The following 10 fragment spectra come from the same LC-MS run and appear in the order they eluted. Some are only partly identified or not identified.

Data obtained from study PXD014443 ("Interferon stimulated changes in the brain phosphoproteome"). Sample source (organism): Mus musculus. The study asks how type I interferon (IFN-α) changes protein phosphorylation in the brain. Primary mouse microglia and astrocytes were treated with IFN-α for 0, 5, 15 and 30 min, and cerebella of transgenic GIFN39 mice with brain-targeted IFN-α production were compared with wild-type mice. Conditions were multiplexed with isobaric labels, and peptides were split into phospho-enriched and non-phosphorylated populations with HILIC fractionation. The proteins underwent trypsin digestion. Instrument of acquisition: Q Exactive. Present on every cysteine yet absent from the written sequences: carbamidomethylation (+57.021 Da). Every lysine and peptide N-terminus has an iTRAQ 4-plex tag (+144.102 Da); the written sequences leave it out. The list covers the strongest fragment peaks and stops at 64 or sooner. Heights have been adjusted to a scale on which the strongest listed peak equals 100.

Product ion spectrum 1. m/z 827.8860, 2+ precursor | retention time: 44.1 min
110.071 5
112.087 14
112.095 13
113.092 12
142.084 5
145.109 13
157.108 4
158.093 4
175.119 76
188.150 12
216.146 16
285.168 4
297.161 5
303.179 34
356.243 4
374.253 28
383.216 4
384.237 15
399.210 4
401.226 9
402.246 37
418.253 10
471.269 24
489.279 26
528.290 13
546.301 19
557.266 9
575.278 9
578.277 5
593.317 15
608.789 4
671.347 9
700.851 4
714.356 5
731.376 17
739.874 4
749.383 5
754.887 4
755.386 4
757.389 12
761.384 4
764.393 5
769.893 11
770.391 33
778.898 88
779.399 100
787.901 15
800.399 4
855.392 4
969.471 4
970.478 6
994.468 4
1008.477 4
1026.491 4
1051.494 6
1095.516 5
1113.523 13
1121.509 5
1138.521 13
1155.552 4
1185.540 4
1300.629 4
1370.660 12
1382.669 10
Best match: ASVSGPNS(+79.97)PSESRR (prob. 0.99)
Annotation:
mz,ion
175.119,y1
418.253,y3
731.376,y6
216.146,b1
303.179,b2
402.246,b3
489.279,b4
546.301,b5
757.389,b7
157.108,y1-H2O
158.093,y1-NH3
401.226,y3-NH3
714.356,y6-NH3
800.399,y7-H3PO4
1155.552,y11-H3PO4
578.277,y11-H3PO4 2+
285.168,b2-H2O
384.237,b3-H2O
471.269,b4-H2O
528.290,b5-H2O
1382.669,b13-H3PO4
188.150,a1
374.253,a3
778.898,p-H3PO4 2+
557.266,internal-PSESR
112.087,imm R-NH3
145.109,cleaved tag
779.399,p-H3PO4 2+ iso1

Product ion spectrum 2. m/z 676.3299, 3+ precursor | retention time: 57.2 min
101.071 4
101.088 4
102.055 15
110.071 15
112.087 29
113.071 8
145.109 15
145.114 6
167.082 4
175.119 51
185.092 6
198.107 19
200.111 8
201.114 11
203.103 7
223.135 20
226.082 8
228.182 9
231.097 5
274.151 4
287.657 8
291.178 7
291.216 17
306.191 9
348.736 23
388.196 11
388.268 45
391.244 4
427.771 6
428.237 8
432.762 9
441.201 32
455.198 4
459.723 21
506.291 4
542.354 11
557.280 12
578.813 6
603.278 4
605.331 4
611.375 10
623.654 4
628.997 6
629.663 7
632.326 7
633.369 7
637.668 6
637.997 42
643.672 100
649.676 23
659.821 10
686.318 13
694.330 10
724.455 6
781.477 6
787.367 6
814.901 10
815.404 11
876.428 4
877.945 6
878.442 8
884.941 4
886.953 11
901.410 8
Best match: RLQS(+79.97)IGTENTEENRR (prob. 0.99)
Annotation:
mz,ion
175.119,y1
223.135,y3 2+
287.657,y4 2+
459.723,y7 2+
603.278,y10 2+
659.821,y11 2+
542.354,b3
428.237,y3-NH3
557.280,y4-NH3
686.318,y5-NH3
787.367,y6-NH3
901.410,y7-NH3
694.330,y12-H3PO4 2+
814.901,y14-H3PO4 2+
611.375,b4-H3PO4
306.191,b4-H3PO4 2+
724.455,b5-H3PO4
781.477,b6-H3PO4
391.244,b6-H3PO4 2+
506.291,b8-H3PO4 2+
877.945,b14-H3PO4 2+
643.672,p-H3PO4 3+
203.103,internal-TE-CO
231.097,internal-TE
101.071,imm Q
102.055,imm E
112.087,imm R-NH3
145.109,cleaved tag
815.404,y14-H3PO4 2+ iso1
878.442,b14-H3PO4 2+ iso1

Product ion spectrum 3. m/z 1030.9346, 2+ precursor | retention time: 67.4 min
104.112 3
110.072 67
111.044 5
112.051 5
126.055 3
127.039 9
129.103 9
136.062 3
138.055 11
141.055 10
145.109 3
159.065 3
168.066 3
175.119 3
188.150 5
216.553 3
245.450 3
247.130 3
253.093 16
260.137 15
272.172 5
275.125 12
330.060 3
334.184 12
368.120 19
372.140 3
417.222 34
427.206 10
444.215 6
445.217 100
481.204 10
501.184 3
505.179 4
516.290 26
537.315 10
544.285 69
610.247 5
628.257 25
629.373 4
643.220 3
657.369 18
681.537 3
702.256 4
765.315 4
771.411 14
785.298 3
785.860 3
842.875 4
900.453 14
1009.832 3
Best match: DGQVINETS(+79.97)QHHDDLE (prob. 0.55); or DGQVINET(+79.97)SQHHDDLE (prob. 0.40)
The doubt is over which residue is modified.
Annotation under the best match:
mz,ion
628.257,y5
765.315,y6
260.137,b1
445.217,b3
544.285,b4
657.369,b5
771.411,b6
900.453,b7
610.247,y5-H2O
427.206,b3-H2O
417.222,a3
516.290,a4
629.373,a5
247.130,internal-HH-CO
253.093,internal-HD
275.125,internal-HH
368.120,internal-HDD
481.204,internal-HDDL
505.179,internal-HHDD
110.072,imm H
145.109,cleaved tag

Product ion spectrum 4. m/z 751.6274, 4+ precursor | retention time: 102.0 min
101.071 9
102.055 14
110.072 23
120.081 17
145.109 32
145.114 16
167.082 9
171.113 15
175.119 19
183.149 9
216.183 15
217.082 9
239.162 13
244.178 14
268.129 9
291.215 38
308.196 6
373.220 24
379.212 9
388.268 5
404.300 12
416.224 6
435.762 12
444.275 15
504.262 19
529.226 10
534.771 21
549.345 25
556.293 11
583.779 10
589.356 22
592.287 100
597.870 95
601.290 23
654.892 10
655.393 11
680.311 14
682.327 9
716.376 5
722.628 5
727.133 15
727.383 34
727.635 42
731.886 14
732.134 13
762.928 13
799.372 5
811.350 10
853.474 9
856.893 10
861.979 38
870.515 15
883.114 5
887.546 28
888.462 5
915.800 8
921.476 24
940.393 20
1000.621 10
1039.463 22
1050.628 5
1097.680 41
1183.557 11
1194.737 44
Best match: VEMPRQNS(+79.97)DPTSENPPLPTRIEK (prob. 0.99)
Annotation:
mz,ion
291.215,y1
887.546,y6
444.275,y6 2+
1000.621,y7
1097.680,y8
549.345,y8 2+
1194.737,y9
597.870,y9 2+
654.892,y10 2+
762.928,y12 2+
861.979,y14 2+
244.178,b1
373.220,b2
504.262,b3
379.212,b5 2+
870.515,y6-NH3
435.762,y6-NH3 2+
589.356,y9-NH3 2+
853.474,y14-NH3 2+
534.771,b8-H3PO4 2+
1183.557,b9-H3PO4
592.287,b9-H3PO4 2+
799.372,b13-H3PO4 2+
216.183,a1
727.133,p-H3PO4 4+
217.082,internal-SE
308.196,internal-PPL
529.226,internal-PTSEN
101.071,imm Q
102.055,imm E
145.109,cleaved tag
655.393,y10 2+ iso1
727.383,p-H3PO4 4+ iso1
727.635,p-H3PO4 4+ iso2

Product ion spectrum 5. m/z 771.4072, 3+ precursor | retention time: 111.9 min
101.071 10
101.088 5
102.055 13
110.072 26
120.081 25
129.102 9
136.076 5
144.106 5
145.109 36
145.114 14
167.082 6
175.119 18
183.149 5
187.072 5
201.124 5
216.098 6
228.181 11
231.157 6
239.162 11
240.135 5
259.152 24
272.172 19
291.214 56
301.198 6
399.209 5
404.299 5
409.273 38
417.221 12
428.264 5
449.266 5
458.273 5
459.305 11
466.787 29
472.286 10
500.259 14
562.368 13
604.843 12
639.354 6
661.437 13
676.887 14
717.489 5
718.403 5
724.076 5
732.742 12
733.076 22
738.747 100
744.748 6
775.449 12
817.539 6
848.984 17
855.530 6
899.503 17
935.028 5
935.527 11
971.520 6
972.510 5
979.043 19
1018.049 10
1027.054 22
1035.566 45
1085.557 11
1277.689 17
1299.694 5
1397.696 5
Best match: NSATFKS(+79.97)FEDRVGTIK (prob. 0.99)
Annotation:
mz,ion
291.214,y1
404.299,y2
562.368,y4
661.437,y5
817.539,y6
409.273,y6 2+
466.787,y7 2+
604.843,y9 2+
259.152,b1
417.221,b3
458.273,y7-NH3 2+
1277.689,y10-H3PO4
639.354,y10-H3PO4 2+
775.449,y11-H3PO4 2+
848.984,y12-H3PO4 2+
899.503,y13-H3PO4 2+
935.028,y14-H3PO4 2+
399.209,b3-H2O
500.259,b4-H2O
1397.696,b10-H3PO4
231.157,a1
738.747,p-H3PO4 3+
102.055,imm E
120.081,imm F
145.109,cleaved tag
935.527,y14-H3PO4 2+ iso1

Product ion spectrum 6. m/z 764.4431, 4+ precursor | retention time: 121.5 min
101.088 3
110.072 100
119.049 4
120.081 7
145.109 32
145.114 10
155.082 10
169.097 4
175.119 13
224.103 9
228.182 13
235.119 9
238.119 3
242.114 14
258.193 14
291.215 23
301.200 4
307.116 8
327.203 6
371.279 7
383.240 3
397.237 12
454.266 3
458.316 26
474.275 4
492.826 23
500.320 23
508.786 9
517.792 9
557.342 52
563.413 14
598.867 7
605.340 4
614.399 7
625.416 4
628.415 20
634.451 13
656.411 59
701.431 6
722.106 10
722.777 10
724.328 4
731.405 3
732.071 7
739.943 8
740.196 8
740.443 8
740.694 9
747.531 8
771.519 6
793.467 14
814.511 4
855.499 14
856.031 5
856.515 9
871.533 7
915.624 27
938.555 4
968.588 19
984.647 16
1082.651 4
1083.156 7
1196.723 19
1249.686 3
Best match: LIEGVHPGSLVEKLPDS(+79.97)PALAKK (prob. 0.99)
Annotation:
mz,ion
291.215,y1
563.413,y2
634.451,y3
747.531,y4
915.624,y6
458.316,y6 2+
258.193,b1
371.279,b2
500.320,b3
557.342,b4
656.411,b5
793.467,b6
397.237,b6 2+
474.275,b8 2+
517.792,b9 2+
984.647,y7-H3PO4
492.826,y7-H3PO4 2+
1196.723,y9-H3PO4
598.867,y9-H3PO4 2+
856.031,y12-H3PO4 2+
1082.651,y17-H3PO4 2+
508.786,b9-H2O 2+
628.415,a5
739.943,p-H3PO4 4+
155.082,internal-PG
169.097,internal-PA
224.103,internal-PGS-H2O
235.119,internal-HP
242.114,internal-PGS
454.266,internal-PGSLV
614.399,internal-LVEK
625.416,internal-PALAK
110.072,imm H
145.109,cleaved tag
740.196,p-H3PO4 4+ iso1
740.443,p-H3PO4 4+ iso2
740.694,p-H3PO4 4+ iso3
1083.156,y17-H3PO4 2+ iso1

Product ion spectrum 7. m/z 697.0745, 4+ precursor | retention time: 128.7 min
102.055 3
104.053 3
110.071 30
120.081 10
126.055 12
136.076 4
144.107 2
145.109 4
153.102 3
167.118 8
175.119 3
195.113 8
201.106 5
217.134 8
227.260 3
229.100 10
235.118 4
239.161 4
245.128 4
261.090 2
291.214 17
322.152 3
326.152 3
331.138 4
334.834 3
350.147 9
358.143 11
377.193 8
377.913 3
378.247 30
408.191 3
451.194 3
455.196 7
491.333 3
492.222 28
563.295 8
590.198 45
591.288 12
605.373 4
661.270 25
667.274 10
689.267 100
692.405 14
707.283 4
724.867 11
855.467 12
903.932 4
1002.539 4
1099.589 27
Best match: S(+79.97)YDVPPPPMEPDHPFYSNISK (prob. 0.99)
Annotation:
mz,ion
291.214,y1
378.247,y2
491.333,y3
605.373,y4
692.405,y5
855.467,y6
1002.539,y7
1099.589,y8
724.867,y11 2+
590.198,b3
689.267,b4
377.193,b2-H3PO4
492.222,b3-H3PO4
591.288,b4-H3PO4
661.270,a4
167.118,internal-PP-CO
195.113,internal-PP
201.106,internal-PM-CO
217.134,internal-PF-CO
229.100,internal-PM
235.118,internal-HP
245.128,internal-PF
261.090,internal-ME
326.152,internal-PPM
350.147,internal-PDH
358.143,internal-PME
408.191,internal-PFY
455.196,internal-PPME
667.274,internal-PPMEPD
707.283,internal-PMEPDH
102.055,imm E
104.053,imm M
110.071,imm H
120.081,imm F
136.076,imm Y
145.109,cleaved tag

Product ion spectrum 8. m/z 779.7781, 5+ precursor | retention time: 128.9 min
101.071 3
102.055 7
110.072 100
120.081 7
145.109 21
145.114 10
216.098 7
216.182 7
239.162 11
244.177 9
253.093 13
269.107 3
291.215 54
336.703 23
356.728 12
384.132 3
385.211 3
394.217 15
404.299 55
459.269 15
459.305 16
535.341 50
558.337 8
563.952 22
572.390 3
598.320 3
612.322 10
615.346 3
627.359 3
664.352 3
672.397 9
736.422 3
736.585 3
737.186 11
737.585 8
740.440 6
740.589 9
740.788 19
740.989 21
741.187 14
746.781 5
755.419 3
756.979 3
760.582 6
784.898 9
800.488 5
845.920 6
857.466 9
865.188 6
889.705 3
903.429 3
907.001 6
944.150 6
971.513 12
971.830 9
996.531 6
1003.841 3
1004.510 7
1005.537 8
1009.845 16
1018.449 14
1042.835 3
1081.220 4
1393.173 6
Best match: VSQVS(+79.97)LESLEKENVQS(+79.97)PRYLEEDDHMIK (prob. 0.70); or VSQVSLES(+79.97)LEKENVQS(+79.97)PRYLEEDDHMIK (prob. 0.10); or VSQVS(+79.97)LESLEKENVQSPRY(+79.97)LEEDDHMIK (prob. 0.10)
The doubt is over which residue is modified.
Annotation under the best match:
mz,ion
291.215,y1
404.299,y2
535.341,y3
672.397,y4
336.703,y4 2+
394.217,y5 2+
563.952,y12 3+
244.177,b1
459.269,b3
558.337,b4
385.211,y5-H2O 2+
627.359,b5-H3PO4
740.440,b6-H3PO4
857.466,b13-H3PO4 2+
907.001,b14-H3PO4 2+
216.182,a1
216.098,internal-SQ
253.093,internal-DH
269.107,internal-HM
384.132,internal-DHM
101.071,imm Q
102.055,imm E
110.072,imm H
145.109,cleaved tag

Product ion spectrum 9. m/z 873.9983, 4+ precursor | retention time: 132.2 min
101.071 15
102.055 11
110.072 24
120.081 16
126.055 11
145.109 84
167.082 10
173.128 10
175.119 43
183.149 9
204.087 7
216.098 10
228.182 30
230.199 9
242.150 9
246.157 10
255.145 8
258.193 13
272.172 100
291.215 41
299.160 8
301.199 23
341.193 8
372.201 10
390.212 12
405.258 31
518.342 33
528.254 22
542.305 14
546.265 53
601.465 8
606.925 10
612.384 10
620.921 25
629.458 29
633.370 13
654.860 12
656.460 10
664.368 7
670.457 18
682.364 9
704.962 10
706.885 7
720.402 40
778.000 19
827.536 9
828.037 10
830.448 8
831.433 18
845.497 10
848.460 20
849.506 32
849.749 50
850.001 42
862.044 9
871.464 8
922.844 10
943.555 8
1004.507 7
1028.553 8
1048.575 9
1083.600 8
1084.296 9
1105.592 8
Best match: IVKPLEKVSQVSLESLEKENVQS(+79.97)PR (prob. 0.99)
Annotation:
mz,ion
175.119,y1
272.172,y2
258.193,b1
629.458,b3
620.921,b7 2+
670.457,b8 2+
778.000,b10 2+
827.536,b11 2+
255.145,y2-NH3
341.193,y3-H3PO4
682.364,y6-H3PO4
1083.600,y8-H3PO4
542.305,y8-H3PO4 2+
706.885,y11-H3PO4 2+
871.464,y14-H3PO4 2+
1028.553,y17-H3PO4 2+
704.962,b9-H2O 2+
862.044,b12-H2O 2+
230.199,a1
601.465,a3
849.506,p-H3PO4 4+
612.384,internal-KPLE
101.071,imm Q
102.055,imm E
145.109,cleaved tag
828.037,b11 2+ iso1

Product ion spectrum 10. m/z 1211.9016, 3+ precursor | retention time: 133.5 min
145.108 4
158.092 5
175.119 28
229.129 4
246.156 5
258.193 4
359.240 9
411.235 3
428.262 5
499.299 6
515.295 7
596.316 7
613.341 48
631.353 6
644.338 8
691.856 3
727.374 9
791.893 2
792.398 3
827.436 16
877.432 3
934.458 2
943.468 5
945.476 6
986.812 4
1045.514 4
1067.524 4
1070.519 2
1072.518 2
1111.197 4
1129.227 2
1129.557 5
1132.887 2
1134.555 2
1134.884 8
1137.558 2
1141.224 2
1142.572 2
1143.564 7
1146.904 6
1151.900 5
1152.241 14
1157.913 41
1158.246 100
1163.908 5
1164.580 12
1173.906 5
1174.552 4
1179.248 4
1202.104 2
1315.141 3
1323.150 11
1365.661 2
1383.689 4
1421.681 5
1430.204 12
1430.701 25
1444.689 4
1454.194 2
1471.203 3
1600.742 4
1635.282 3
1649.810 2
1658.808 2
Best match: LQEEM(+15.99)LQREEAESTLQSFRQDVDNAS(+79.97)LAR (prob. 0.99)
Annotation:
mz,ion
175.119,y1
246.156,y2
359.240,y3
258.193,b1
515.295,b3
644.338,b4
158.092,y1-NH3
229.129,y2-NH3
428.262,y4-H3PO4
499.299,y5-H3PO4
613.341,y6-H3PO4
827.436,y8-H3PO4
1070.519,y10-H3PO4
945.476,y17-H3PO4 2+
1045.514,y19-H3PO4 2+
1174.552,y21-H3PO4 2+
727.374,b5-CH4SO
1179.248,p-H3PO4 3+
145.108,cleaved tag